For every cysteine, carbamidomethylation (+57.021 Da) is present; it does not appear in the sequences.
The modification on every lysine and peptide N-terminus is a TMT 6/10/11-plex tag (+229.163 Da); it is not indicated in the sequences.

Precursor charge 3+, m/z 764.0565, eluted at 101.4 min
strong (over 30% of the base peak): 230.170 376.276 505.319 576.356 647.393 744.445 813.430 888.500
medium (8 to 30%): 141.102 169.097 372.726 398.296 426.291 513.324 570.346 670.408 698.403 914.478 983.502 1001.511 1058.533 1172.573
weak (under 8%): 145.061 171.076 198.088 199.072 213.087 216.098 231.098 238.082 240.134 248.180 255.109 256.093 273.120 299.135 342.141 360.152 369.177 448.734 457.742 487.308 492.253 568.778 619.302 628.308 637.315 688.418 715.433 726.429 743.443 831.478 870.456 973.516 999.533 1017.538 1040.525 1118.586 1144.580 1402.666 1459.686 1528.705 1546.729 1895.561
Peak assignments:
376.276: y1
505.319: y2
576.356: y3
647.393: y4
744.445: y5
372.726: y5++
831.478: y6
888.500: y7
1017.538: y8
1118.586: y9
426.291: b2
513.324: b3
570.346: b4
698.403: b5
813.430: b6
914.478: b7
1001.511: b8
1058.533: b9
1172.573: b10
1402.666: b12
1459.686: b13
1546.729: b14
487.308: y2-H2O
726.429: y5-H2O
999.533: y8-H2O
983.502: b8-H2O
1040.525: b9-H2O
1528.705: b14-H2O
398.296: a2
670.408: a5
973.516: a8
1144.580: a10
141.102: internal PA-CO
145.061: internal SG
169.097: internal PA
198.088: internal NT-H2O
213.087: internal TE-H2O
216.098: internal NT
231.098: internal TE
240.134: internal PAA
255.109: internal SGQ-H2O
273.120: internal SGQ
360.152: internal TSGN
369.177: internal PAAE
230.170: cleaved tag
Candidate: PVSGQDTSGNTEGSPAAEK
Est. probability: 99%
Chemical formula: C89[13C]8H158N24[15N]2O37 | Error: -0.6 ppm | Intensity explained: 90% | Bond coverage: 17 of 18 | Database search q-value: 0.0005 | Source protein: Chloride channel CLIC-like protein 1 (CLCC1, Q96S66) | Residues: 496-514 | Measured neutral mass: 2289.148 Da | Residues the ladder does not order: P1-V2

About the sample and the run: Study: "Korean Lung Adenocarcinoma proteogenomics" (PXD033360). The biological material was derived from Homo sapiens. Conditions of this sample: material: lung tissue; clinical group: never-smoker lung adenocarcinoma without EGFR or ALK alteration; extract: tryptic peptides, high-pH reversed-phase fraction, global proteome; fraction: 20. Digest: trypsin. These are HCD spectra acquired on Q Exactive.